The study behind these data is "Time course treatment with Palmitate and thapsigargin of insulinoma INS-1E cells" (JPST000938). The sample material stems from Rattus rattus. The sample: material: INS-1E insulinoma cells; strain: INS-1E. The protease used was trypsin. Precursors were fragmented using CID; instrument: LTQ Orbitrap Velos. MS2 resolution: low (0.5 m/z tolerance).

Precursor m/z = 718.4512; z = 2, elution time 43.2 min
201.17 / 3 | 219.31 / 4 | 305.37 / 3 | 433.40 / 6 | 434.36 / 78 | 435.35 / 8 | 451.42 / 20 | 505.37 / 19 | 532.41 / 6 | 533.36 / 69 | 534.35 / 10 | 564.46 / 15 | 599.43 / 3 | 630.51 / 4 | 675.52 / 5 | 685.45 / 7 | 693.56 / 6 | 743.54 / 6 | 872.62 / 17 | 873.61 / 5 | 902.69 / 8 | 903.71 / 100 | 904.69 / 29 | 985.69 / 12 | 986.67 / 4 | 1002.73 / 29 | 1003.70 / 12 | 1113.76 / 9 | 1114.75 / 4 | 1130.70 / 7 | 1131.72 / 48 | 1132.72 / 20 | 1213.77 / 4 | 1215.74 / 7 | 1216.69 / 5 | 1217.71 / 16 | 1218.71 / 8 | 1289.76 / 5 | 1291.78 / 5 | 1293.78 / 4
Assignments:
* 451.42 = y_1+ +K[iTRAQ8plex]
* 564.46 = y_2+ +I
* 693.56 = y_3+ +E
* 903.71 = y_5+ +PI
* 1002.73 = y_6+ +V
* 434.36 = b_1+ +[iTRAQ8plex]-E
* 533.36 = b_2+ +V
* 630.51 = b_3+ +P
* 743.54 = b_4+ +I
* 872.62 = b_5+ +E
* 985.69 = b_6+ +I
* 433.40 = y_1-H2O+
* 675.52 = y_3-H2O+
* 505.37 = a_2+
* 435.35 = b_1+ M+1
* 534.35 = b_2+ M+1
* 873.61 = b_5+ M+1
* 904.69 = y_5+ M+1
* 986.67 = b_6+ M+1
* 1003.70 = y_6+ M+1
Best match: [iTRAQ8plex]-EVPIEIK[iTRAQ8plex]
Assignment confidence: 98%
PTMs: an iTRAQ 8-plex tag on the N-terminus and an iTRAQ 8-plex tag on K7; Calculated mass: 1434.8907 Da; Matched intensity: 72%